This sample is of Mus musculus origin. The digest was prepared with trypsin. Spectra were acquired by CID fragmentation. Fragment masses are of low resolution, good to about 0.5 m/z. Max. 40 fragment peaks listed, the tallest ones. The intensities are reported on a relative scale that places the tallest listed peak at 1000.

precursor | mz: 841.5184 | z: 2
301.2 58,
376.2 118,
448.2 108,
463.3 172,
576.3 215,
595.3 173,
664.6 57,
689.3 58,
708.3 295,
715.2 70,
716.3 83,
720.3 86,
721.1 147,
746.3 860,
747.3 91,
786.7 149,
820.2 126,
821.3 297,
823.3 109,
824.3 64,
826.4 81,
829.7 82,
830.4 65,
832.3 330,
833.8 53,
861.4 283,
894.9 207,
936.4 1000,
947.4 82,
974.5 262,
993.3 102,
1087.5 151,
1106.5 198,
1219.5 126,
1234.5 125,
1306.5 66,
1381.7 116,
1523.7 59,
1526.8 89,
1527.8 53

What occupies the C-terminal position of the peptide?
K, that is, lysine.

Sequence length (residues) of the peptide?
11 residues long.

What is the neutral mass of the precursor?
1681.022 Da. Working: subtract the proton mass 1.00728 from the m/z, then multiply by 2.

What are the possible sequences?
(tmt)-AFFLLDGILSK(tmt)
Confidence in the match: 0.99

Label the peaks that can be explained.
376.2: y1+ +K(tmt); 463.3: y2+ +S; 576.3: y3+ +L; 689.3: y4+ +I; 746.3: y5+ +G; 861.4: y6+ +D; 974.5: y7+ +L; 1087.5: y8+ +L; 1234.5: y9+ +F; 1381.7: y10+ +F; 301.2: b1+ +(tmt)-A; 448.2: b2+ +F; 595.3: b3+ +F; 708.3: b4+ +L; 821.3: b5+ +L; 936.4: b6+ +D; 993.3: b7+ +G; 1106.5: b8+ +I; 1219.5: b9+ +L; 1306.5: b10+ +S; 832.3: prec-H2O++; 747.3: y5+ isotope

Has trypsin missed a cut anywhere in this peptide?
No missed cleavages.

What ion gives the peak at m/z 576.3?
The m/z 576.3 peak is y3+, meaning the last 3 residues (LSK), charge 1+.

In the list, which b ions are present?
b1, b2, b3, b4, b5, b6, b7, b8, b9 and b10.

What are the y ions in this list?
y1, y2, y3, y4, y5, y6, y7, y8, y9 and y10.